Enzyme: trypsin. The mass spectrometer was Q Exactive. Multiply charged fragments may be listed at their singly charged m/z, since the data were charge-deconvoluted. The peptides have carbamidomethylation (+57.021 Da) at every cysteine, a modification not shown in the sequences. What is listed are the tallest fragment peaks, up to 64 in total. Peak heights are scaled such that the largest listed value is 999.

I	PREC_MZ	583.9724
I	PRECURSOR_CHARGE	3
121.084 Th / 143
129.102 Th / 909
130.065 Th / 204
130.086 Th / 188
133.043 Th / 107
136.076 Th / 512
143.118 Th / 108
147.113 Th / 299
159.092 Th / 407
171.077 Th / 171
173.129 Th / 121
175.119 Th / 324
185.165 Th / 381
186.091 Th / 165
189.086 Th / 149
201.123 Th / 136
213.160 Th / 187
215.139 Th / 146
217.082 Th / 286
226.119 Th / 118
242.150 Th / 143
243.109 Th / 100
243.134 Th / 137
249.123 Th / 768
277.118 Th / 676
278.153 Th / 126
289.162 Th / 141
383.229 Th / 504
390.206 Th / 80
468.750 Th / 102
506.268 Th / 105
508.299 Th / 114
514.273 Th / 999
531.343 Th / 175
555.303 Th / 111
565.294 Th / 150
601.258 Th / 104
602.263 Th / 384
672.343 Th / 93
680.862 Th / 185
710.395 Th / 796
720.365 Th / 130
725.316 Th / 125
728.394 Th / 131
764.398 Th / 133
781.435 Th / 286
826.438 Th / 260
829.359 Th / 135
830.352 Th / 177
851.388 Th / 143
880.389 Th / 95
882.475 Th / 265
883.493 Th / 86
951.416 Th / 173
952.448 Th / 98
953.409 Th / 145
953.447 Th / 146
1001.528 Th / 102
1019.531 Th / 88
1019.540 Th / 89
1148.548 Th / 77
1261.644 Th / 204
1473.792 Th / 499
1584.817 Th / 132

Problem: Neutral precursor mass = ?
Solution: Multiplying (m/z − 1.00728) by 3 gives a neutral mass of 1748.895 Da.

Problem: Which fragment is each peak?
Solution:
y5: 514.27
y7: 710.40
a2: 249.12
b2: 277.12
y14: 1473.79
internal-IV-CO: 185.17
y1: 175.12
y8: 781.44
y9: 882.48
y12: 1261.64
internal-IV: 213.16
y13^2+: 680.86
y11-H2O^2+: 565.29
internal-EI-CO: 215.14
y3: 289.16
internal-EI: 243.13
y8-NH3: 764.40
y15-H2O: 1584.82
y14-H2O^2+: 728.39
internal-PQ: 226.12
y10-H2O: 1001.53
internal-NQ: 243.11
b8-NH3: 952.45
y13-NH3^2+: 672.34
y10: 1019.54
b3: 390.21

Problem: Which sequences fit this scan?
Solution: FEIVNQHTAPVPQGGR
Match probability: 0.99
Alternative assignments: n/a